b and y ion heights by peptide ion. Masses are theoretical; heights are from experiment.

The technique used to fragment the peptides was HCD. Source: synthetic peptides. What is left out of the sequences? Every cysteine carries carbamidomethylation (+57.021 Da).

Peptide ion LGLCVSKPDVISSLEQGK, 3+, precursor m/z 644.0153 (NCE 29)
147.1128|31 = y1
171.1128|38 = b2
204.1343|12 = y2
284.1969|22 = b3
332.1928|17 = y3
428.2415|14 = b8(2+)
444.2275|10 = b4
461.2354|21 = y4
485.7549|9 = b9(2+)
535.2892|21 = b10(2+)
538.2852|16 = y10(2+)
543.2960|15 = b5
574.3195|18 = y5
586.8115|19 = y11(2+)
630.3279|23 = b6
635.3472|44 = b12(2+)
650.8590|18 = y12(2+)
661.3515|50 = y6
694.3750|37 = y13(2+)
735.4053|13 = b14(2+)
743.9092|36 = y14(2+)
748.3835|100 = y7
799.9266|13 = b15(2+)
823.9246|88 = y15(2+)
861.4677|31 = y8
880.4666|17 = y16(2+)
908.9773|43 = y17(2+)
1069.5710|28 = b10
1172.6157|27 = y11

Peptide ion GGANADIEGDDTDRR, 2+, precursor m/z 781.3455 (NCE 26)
175.1190|13 = y1
186.0873|3 = b3
300.1302|3 = b4
331.2201|67 = y2
371.1674|6 = b5
417.6887|5 = y7(2+)
482.2100|3 = y8(2+)
486.1943|15 = b6
538.7520|100 = y9(2+)
547.2947|24 = y4
596.2654|6 = y10(2+)
599.2784|12 = b7
631.7840|5 = y11(2+)
662.3217|23 = y5
688.8055|6 = y12(2+)
724.3240|8 = y13(2+)
728.3210|16 = b8
752.8348|3 = y14(2+)
777.3486|2 = y6
785.3424|2 = b9
834.3701|15 = y7
900.3694|12 = b10
963.4126|3 = y8
1015.3963|10 = b11
1076.4967|10 = y9
1191.5237|2 = y10
1231.4709|18 = b13
1387.5720|5 = b14

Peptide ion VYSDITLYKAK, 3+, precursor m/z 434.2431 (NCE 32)
147.1128|16 = y1
218.1499|28 = y2
255.1577|2 = y4(2+)
263.1390|19 = b2
311.6998|1 = y5(2+)
346.2449|33 = y3
350.1711|2 = b3
362.2236|5 = y6(2+)
418.7657|8 = y7(2+)
465.1980|7 = b4
476.2791|13 = y8(2+)
509.3082|68 = y4
519.7951|13 = y9(2+)
601.3268|8 = y10(2+)
622.3923|49 = y5
723.4399|100 = y6
836.5240|21 = y7
951.5510|19 = y8
1038.5830|17 = y9

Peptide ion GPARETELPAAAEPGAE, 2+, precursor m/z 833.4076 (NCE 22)
148.0604|1 = y1
155.0815|1 = b2
219.0975|1 = y2
226.1186|4 = b3
276.1190|1 = y3
373.1718|100 = y4
382.2197|1 = b4
476.2484|1 = b9(2+)
502.2144|8 = y5
511.2623|1 = b5
511.7669|1 = b10(2+)
547.2855|3 = b11(2+)
573.2515|2 = y6
582.8040|5 = b12(2+)
612.3100|1 = b6
644.2886|2 = y7
647.3253|9 = b13(2+)
695.8517|2 = b14(2+)
715.3257|1 = y8
724.3624|4 = b15(2+)
741.3526|3 = b7
759.8810|11 = b16(2+)
812.3785|16 = y9
854.4366|21 = b8
925.4625|2 = y10
951.4894|1 = b9
1022.5266|4 = b10
1054.5051|1 = y11
1093.5636|6 = b11
1164.6007|9 = b12
1293.6433|46 = b13

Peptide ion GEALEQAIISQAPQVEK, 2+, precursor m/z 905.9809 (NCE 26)
147.1128|6 = y1
187.0713|4 = b2
258.1085|28 = b3
276.1554|15 = y2
371.1925|16 = b4
375.2238|8 = y3
500.2351|14 = b5
503.2824|2 = y4
600.3351|83 = y5
628.2937|13 = b6
656.3670|2 = y12(2+)
671.3723|40 = y6
699.3308|37 = b7
720.8883|2 = y13(2+)
799.4308|20 = y7
812.4149|45 = b8
812.9489|1 = y15(2+)
886.4629|100 = y8
925.4989|27 = b9
999.5469|97 = y9
1012.5309|7 = b10
1112.6310|53 = y10
1140.5895|4 = b11
1183.6681|35 = y11
1211.6266|19 = b12
1311.7267|22 = y12
1440.7693|12 = y13
1535.8064|3 = b15
1664.8490|1 = b16

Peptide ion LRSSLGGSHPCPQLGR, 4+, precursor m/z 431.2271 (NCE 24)
175.1190|5 = y1
222.6319|2 = b4(2+)
232.1404|16 = y2
279.1739|3 = b5(2+)
285.6715|7 = y5(2+)
345.2245|32 = y3
389.1892|1 = y11(3+)
414.2133|5 = y7(2+)
417.2084|1 = b12(3+)
426.8839|1 = y12(3+)
444.2565|52 = b4
448.2408|4 = b9(2+)
473.2831|4 = y4
482.7427|2 = y8(2+)
516.5964|1 = b15(3+)
526.2587|3 = y9(2+)
536.9390|4 = y15(3+)
554.7695|17 = y10(2+)
557.3406|14 = b5
570.3358|6 = y5
576.7826|34 = b11(2+)
583.2802|100 = y11(2+)
614.3621|2 = b6
625.3090|2 = b12(2+)
639.8222|2 = y12(2+)
689.3383|14 = b13(2+)
730.3665|1 = y6
758.4155|2 = b8
827.4193|13 = y7
895.4744|2 = b9

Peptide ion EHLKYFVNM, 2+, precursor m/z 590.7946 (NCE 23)
150.0583|31 = y1
264.1013|100 = y2
267.1088|52 = b2
363.1697|10 = y3
380.1928|22 = b3
459.2476|10 = b7(2+)
510.2381|6 = y4
516.2691|51 = b8(2+)
671.3511|6 = b5
673.3014|6 = y5
801.3964|38 = y6
818.4196|14 = b6
914.4804|60 = y7
917.4880|71 = b7
1031.5309|17 = b8

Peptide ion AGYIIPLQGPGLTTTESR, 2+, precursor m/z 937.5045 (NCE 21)
175.1190|1 = y1
262.1510|4 = y2
292.1292|16 = b3
391.1936|1 = y3
405.2133|92 = b4
492.2412|2 = y4
518.2973|90 = b5
573.7911|2 = y11(2+)
593.2889|3 = y5
615.3501|4 = b6
630.3331|1 = y12(2+)
678.8595|93 = y13(2+)
694.3366|5 = y6
728.4341|5 = b7
735.4016|19 = y14(2+)
791.9436|3 = y15(2+)
807.4207|1 = y7
856.4927|15 = b8
864.4421|1 = y8
873.4753|1 = y16(2+)
913.5142|7 = b9
961.4949|11 = y9
1018.5164|26 = y10
1067.5884|1 = b11
1146.5750|6 = y11
1180.6725|1 = b12
1259.6591|2 = y12
1281.7201|1 = b13
1356.7118|100 = y13
1382.7678|1 = b14
1469.7958|6 = y14
1483.8156|1 = b15
1612.8582|1 = b16
1699.8901|1 = b17

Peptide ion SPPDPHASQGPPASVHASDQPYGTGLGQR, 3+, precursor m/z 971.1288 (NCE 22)
175.1190|6 = y1
185.0921|37 = b2
282.1448|4 = b3
360.1990|10 = y3
397.1718|100 = b4
530.3045|10 = y5
620.2913|7 = b13(2+)
631.2834|6 = b6
675.3259|5 = y13(2+)
688.3737|11 = y7
702.3206|19 = b7
713.3415|10 = b15(2+)
743.8553|43 = y14(2+)
781.8710|52 = b16(2+)
789.3526|8 = b8
793.3895|7 = y15(2+)
817.3895|53 = b17(2+)
836.9055|14 = y16(2+)
851.4370|5 = y8
860.9055|17 = b18(2+)
917.4112|19 = b9
918.4190|80 = b19(2+)
920.9504|6 = y18(2+)
948.4897|73 = y9
969.4769|29 = y19(2+)
974.4326|19 = b10
982.4483|56 = b20(2+)
997.9875|31 = y20(2+)
1062.0168|6 = y21(2+)
1076.5483|57 = y10
1105.5328|16 = y22(2+)
1112.5063|5 = b22(2+)
1141.0514|12 = y23(2+)
1191.5753|14 = y11
1209.5809|5 = y24(2+)
1258.1073|46 = y25(2+)
1278.6073|29 = y12
1315.6207|7 = y26(2+)
1349.6444|27 = y13
1364.1471|9 = y27(2+)
1425.6757|9 = b15
1486.7034|10 = y14

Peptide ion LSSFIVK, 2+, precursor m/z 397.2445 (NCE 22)
147.1128|5 = y1
201.1234|24 = b2
246.1812|7 = y2
297.1865|1 = y5(2+)
340.7025|1 = y6(2+)
359.2653|4 = y3
435.2238|4 = b4
506.3337|5 = y4
548.3079|1 = b5
593.3657|62 = y5
647.3763|1 = b6
680.3978|100 = y6

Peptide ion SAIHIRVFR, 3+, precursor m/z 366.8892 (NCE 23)
159.0764|9 = b2
175.1190|1 = y1
261.6554|1 = b5(2+)
272.1605|1 = b3
289.1821|2 = y4(2+)
322.1874|1 = y2
339.7059|1 = b6(2+)
345.7241|10 = y5(2+)
409.2194|1 = b4
414.2536|49 = y6(2+)
421.2558|1 = y3
470.7956|100 = y7(2+)
506.3141|25 = y8(2+)
522.3035|14 = b5
690.4410|1 = y5